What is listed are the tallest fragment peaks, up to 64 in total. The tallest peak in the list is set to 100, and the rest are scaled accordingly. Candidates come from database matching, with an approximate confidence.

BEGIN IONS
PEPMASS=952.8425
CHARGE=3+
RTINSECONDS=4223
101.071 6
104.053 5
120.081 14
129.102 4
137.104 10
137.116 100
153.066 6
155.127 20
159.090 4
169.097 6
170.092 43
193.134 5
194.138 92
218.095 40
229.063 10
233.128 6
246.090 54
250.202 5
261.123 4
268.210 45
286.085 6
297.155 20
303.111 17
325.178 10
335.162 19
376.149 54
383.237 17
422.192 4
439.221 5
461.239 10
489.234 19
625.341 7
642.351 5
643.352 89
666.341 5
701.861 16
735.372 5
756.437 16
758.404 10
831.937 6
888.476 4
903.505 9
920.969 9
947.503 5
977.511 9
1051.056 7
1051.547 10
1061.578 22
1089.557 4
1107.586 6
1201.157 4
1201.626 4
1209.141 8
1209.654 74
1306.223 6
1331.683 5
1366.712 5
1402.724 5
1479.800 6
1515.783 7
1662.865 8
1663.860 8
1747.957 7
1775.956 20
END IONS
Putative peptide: NMGK[Label:13C(6)15N(2)]PAQPALSR[Label:13C(6)15N(4)]EELEALFLPYDLK[Label:13C(6)15N(2)]
Estimated confidence: high
Elemental formula: C110[13C]18H204N24[15N]8O38S
Precursor error: -1.6 ppm
Backbone bonds with an ion: 11 of 24
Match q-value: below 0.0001
Source protein: RNA cytidine acetyltransferase (NAT10, Q9H0A0)
Location: 799-823
Organism: Homo sapiens
Measured neutral mass: 2855.506 Da
Residues the ladder does not order: N1-M2, P5-Q7, P8-A17, P21-Y22
Ion assignments: 155.127 is y1, 268.210 is y2, 383.237 is y3, 643.352 is y5, 756.437 is y6, 903.505 is y7, 1061.578 is y18++, 1209.654 is y21++, 1306.223 is y23++, 246.090 is b2, 303.111 is b3, 439.221 is b4, 735.372 is b7, 920.969 is b17++, 977.511 is b18++, 1107.586 is b20++, 137.116 is y1-H2O, 250.202 is y2-H2O, 625.341 is y5-H2O, 229.063 is b2-NH3, 286.085 is b3-NH3, 422.192 is b4-NH3, 218.095 is a2, 169.097 is PA internal, 194.138 is GK[Label:13C(6)15N(2)] internal, 233.128 is PY-CO internal, 261.123 is PY internal, 297.155 is PAQ internal, 325.178 is MGK[Label:13C(6)15N(2)] internal, 376.149 is PYD internal, 461.239 is EALF internal, 489.234 is LPYD internal, 101.071 is immonium Q, 104.053 is immonium M, 120.081 is immonium F

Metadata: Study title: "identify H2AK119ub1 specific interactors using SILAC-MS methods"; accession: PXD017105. This sample is of Homo sapiens origin. Sample conditions: strain: HEK293T; material: nuclear extract pull-down; extract: mononucleosome pull-down, in-gel digest; bait: H2AK119ub1 mononucleosome and unmodified H2A mononucleosome mixed. The enzyme used for digestion was trypsin. Mass spectrometer Q Exactive, fragmentation HCD.